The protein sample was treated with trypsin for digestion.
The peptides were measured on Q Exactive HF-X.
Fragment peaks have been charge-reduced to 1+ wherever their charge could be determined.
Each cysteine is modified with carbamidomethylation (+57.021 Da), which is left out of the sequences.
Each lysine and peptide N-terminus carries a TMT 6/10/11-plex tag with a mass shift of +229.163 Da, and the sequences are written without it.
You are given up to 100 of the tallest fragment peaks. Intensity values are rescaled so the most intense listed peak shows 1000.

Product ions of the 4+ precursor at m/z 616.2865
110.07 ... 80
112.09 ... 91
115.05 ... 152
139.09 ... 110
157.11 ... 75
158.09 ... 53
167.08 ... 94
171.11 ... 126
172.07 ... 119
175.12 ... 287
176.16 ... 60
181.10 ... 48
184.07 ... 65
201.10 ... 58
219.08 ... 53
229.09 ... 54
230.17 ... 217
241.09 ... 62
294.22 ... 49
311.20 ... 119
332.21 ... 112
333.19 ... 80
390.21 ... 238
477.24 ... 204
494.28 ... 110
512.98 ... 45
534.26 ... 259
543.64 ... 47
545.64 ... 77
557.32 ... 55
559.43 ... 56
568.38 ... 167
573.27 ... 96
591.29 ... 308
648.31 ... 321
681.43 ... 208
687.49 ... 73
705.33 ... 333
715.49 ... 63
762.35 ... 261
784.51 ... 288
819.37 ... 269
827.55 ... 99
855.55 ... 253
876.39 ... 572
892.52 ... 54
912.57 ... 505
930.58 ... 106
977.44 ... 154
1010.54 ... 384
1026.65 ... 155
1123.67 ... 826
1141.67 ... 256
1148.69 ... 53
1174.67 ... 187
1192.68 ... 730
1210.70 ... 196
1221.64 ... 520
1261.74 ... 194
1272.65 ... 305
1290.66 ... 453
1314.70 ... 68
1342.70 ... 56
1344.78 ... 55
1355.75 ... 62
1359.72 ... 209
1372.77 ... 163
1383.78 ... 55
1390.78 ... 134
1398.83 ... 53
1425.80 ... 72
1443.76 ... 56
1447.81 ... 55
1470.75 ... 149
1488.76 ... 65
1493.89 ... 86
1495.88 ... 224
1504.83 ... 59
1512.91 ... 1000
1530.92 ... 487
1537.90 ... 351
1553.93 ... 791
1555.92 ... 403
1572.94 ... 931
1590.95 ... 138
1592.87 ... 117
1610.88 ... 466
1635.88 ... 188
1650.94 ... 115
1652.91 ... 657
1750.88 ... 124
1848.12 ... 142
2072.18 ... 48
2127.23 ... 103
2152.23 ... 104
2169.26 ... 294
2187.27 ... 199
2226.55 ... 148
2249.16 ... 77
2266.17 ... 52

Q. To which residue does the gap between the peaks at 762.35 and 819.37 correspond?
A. The peaks are 57.02 apart, matching glycine (G) with residue mass 57.02.

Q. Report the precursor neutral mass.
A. Neutral mass: 2461.117 Da; formula: (m/z − 1.00728) × 4.

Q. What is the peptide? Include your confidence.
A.
1) KQS(ph)AGPNS(ph)PTGGGGGGGSGGTR: 95%

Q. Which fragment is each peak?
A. imm(R-NH3) (112.09), y_1-H2O (157.11), y_1-NH3 (158.09), GGG internal (172.07), y_1 (175.12), GGGG internal (229.09), intact tag (230.17), b_1++ (294.22), y_3 (333.19), y_4 (390.21), y_5 (477.24), y_6 (534.26), a_1 (559.43), y_7-H2O (573.27), y_7 (591.29), y_8 (648.31), a_2 (687.49), y_9 (705.33), b_2 (715.49), y_10 (762.35), b_3-H3PO4 (784.51), y_11 (819.37), b_4-H3PO4 (855.55), y_12 (876.39), b_5-H3PO4 (912.57), y_13 (977.44), b_5 (1010.54), b_7-H3PO4 (1123.67), b_7 (1221.64), b_8-H3PO4 (1290.66), b_10-H3PO4 (1488.76)

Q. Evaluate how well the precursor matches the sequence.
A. Compared with the calculated m/z (616.2861), the error amounts to +0.6 ppm.

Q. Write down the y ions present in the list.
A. y1, y3, y4, y5, y6, y7, y8, y9, y10, y11, y12 and y13.

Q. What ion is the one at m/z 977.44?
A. The peak at m/z 977.44 is assigned to y_13, which represents the last 13 residues (TGGGGGGGSGGTR), charge 1+.

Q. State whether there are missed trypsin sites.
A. 1, C-terminal to K1.